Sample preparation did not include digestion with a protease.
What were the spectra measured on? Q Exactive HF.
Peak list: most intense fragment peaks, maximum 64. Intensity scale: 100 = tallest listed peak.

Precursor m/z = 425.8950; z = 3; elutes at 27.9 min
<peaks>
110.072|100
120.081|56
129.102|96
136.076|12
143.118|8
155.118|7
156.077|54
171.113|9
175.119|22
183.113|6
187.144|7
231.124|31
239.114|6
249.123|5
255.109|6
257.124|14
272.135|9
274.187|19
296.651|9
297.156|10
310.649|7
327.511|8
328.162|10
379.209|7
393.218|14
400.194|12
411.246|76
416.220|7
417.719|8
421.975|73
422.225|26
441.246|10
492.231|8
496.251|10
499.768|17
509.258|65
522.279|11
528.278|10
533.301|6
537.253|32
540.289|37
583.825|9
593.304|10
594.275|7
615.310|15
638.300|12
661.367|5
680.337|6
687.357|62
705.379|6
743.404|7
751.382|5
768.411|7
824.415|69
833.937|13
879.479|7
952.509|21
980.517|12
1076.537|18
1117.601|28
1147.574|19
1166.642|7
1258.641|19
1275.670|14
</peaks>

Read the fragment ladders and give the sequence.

The precursor is at m/z 425.8950, its charge is 3+, and its neutral mass is 1274.663 Da.

The y-ion series, read from the C-terminus, with a start of 19.018 (water plus a proton):
y1 156.077: +137.059 = H
y2 257.124: +101.047 = T
y3 328.162: +71.038 = A
y4 441.246: +113.084 = L/I
y5 528.278: +87.032 = S
y6 615.310: +87.032 = S
y7 743.404: +128.094 = K
y 1076.537: +333.133 = a gap consistent with F + W, or M(+15.99) + W
y 1147.574: +71.037 = A
MH+ exceeds the last y ion by 128.10, corresponding to K

Sequence with mass gaps: KA[333.133]KSSLATH. Each L may be isoleucine.

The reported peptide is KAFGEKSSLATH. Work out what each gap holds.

333.133 Da is FGE, whose residues add up to 333.132.
The peptide's calculated mass is 1274.662 Da.

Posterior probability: 99%
Labelled peaks: 110.072 imm H; 120.081 imm F; 156.077 y1+; 1147.574 y11+; 1076.537 y10+; 615.310 y6+; 257.124 y2+; 1275.670 prec+; 328.162 y3+; 528.278 y5+; 441.246 y4+; 743.404 y7+; 183.113 b2-NH3+; 239.114 y2-H2O+; 661.367 b6+
Likely interfering peptide: DRQHTLKHFEHVR/4 at m/z 426.48, with 175.119 y1+; 272.135 b2+; 274.187 y2+; 400.194 b3+; 411.246 y3+; 537.253 b4+; 540.289 y4+; 638.300 b5+; 687.357 y5+; 751.382 b6+; 824.415 y6+; 879.479 b7+; 952.509 y7+; 1166.642 y9+